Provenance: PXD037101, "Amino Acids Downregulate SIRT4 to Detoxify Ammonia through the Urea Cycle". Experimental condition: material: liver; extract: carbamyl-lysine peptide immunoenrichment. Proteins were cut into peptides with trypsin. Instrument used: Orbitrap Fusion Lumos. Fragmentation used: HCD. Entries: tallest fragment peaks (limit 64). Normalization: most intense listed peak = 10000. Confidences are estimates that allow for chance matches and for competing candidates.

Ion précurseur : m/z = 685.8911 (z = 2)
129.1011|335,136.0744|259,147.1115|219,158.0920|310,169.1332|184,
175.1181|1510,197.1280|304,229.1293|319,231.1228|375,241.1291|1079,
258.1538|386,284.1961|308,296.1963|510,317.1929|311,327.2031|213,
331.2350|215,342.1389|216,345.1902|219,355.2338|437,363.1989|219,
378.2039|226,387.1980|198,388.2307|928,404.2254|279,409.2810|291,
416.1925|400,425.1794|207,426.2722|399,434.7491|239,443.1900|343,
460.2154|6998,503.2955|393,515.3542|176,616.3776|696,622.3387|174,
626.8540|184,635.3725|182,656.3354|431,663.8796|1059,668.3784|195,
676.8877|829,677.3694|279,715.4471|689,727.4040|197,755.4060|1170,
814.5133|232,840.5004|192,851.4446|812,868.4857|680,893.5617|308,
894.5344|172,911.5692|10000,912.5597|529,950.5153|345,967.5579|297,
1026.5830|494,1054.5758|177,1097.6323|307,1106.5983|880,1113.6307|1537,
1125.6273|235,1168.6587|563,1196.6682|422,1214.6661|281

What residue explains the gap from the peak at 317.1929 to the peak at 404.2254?
Gap: 87.0325 | Match: serine (S) | Residue mass: 87.0320

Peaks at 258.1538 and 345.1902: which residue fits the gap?
Spacing 87.0364 -> serine (S), residue mass 87.0320.

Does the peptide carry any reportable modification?
No modifications to list.

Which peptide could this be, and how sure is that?
TRSDPVVIVSAAR (secure)

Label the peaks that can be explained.
175.1181 (y1), 317.1929 (y3), 404.2254 (y4), 503.2955 (y5), 616.3776 (y6), 715.4471 (y7), 814.5133 (y8), 911.5692 (y9), 1026.5830 (y10), 1113.6307 (y11), 635.3725 (y12^2), 258.1538 (b2), 345.1902 (b3), 460.2154 (b4), 656.3354 (b6), 755.4060 (b7), 378.2039 (b7^2), 868.4857 (b8), 434.7491 (b8^2), 967.5579 (b9), 1054.5758 (b10), 1125.6273 (b11), 1196.6682 (b12), 158.0920 (y1-NH3), 229.1293 (y2-NH3), 387.1980 (y4-NH3), 893.5617 (y9-H2O), 894.5344 (y9-NH3), 626.8540 (y12-NH3^2), 241.1291 (b2-NH3), 443.1900 (b4-NH3), 840.5004 (a8), 1097.6323 (a11), 676.8877 (p-H2O^2), 677.3694 (p-NH3^2), 169.1332 (internal PV-CO), 197.1280 (internal PV), 296.1963 (internal PVV), 409.2810 (internal PVVI)

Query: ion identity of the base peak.
The ion y9 accounts for m/z 911.5692: the last 9 residues (PVVIVSAAR), charge 1+.

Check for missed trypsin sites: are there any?
Uncut after R2; total 1.

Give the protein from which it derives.
Acetyl-Coenzyme A acetyltransferase 3 (Acat3, Q80X81), residues 3 to 15.